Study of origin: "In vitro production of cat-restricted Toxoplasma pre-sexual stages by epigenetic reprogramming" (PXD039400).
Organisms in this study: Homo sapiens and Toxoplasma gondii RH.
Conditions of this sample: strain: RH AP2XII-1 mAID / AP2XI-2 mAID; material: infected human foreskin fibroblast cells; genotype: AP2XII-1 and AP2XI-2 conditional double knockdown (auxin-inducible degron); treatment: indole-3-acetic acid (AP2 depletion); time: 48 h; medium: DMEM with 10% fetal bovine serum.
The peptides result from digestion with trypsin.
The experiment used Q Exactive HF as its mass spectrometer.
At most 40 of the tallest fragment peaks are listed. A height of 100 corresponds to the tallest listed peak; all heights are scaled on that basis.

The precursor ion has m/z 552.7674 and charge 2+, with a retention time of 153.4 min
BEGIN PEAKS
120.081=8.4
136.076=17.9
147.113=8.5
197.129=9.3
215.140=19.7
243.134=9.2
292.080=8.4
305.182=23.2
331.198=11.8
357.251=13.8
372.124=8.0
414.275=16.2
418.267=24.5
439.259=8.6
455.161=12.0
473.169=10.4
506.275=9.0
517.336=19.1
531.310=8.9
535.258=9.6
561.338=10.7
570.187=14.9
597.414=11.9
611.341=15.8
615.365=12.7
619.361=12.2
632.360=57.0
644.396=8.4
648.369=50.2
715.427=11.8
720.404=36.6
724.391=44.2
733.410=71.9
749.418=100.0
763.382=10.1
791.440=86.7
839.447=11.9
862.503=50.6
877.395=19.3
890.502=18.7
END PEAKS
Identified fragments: 147.113 -> y1 +K; 305.182 -> y3 +SA; 418.267 -> y4 +L; 517.336 -> y5 +V; 632.360 -> y6 +D; 733.410 -> y7 +T; 372.124 -> b3 +C(pyrocam)DL; 473.169 -> b4 +T; 455.161 -> b4-H2O; 570.187 -> b5-H2O
Call: C(pyrocam)DLTDVLSAK
Match probability: 0.70
Other contenders: another sequence or form (prob. 0.30)